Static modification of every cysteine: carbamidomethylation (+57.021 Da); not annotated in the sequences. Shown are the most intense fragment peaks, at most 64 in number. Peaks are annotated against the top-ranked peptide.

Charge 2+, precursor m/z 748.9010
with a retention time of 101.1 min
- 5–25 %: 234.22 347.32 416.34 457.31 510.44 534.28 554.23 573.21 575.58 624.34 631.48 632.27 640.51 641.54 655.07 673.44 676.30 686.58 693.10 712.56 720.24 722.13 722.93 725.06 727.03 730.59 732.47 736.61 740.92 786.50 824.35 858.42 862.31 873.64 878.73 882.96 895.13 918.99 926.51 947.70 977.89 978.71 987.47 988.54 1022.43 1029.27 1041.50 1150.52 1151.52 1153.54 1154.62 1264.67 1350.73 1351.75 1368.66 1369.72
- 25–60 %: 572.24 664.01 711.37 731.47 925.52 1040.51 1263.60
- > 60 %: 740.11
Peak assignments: [(234.22, "y2"), (347.32, "y3"), (510.44, "y4"), (624.34, "y5"), (711.37, "y6"), (824.35, "y7"), (925.52, "y8"), (1040.51, "y9"), (1153.54, "y10"), (1368.66, "y13"), (457.31, "b5"), (572.24, "b6"), (673.44, "b7"), (786.50, "b8"), (987.47, "b10"), (1150.52, "b11"), (1263.60, "b12"), (632.27, "b12++"), (1350.73, "b13"), (1022.43, "y9-H2O"), (554.23, "b6-H2O"), (740.11, "precursor-H2O++"), (573.21, "b6 isotope"), (712.56, "y6 isotope"), (926.51, "y8 isotope"), (988.54, "b10 isotope"), (1041.50, "y9 isotope"), (1151.52, "b11 isotope"), (1154.62, "y10 isotope"), (1264.67, "b12 isotope"), (1369.72, "y13 isotope")]
First choice: KGSALDTLSNYLSK - 99%
Calculated monoisotopic mass: 1495.7882 Da
Error: -0.5 ppm
Backbone bonds with an ion: 11 of 13
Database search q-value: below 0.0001
Organism: Magallana gigas
Residues the ladder does not order: G2-A4

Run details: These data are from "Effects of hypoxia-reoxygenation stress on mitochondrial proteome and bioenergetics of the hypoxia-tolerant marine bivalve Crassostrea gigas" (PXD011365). The analysed material came from Magallana gigas. Recorded for this sample: material: gill mitochondria; extract: phosphoprotein-enriched mitochondrial proteins. Proteolytic enzyme: trypsin. The fragmentation method was CID. The fragment scans are low resolution (about ±0.5 m/z).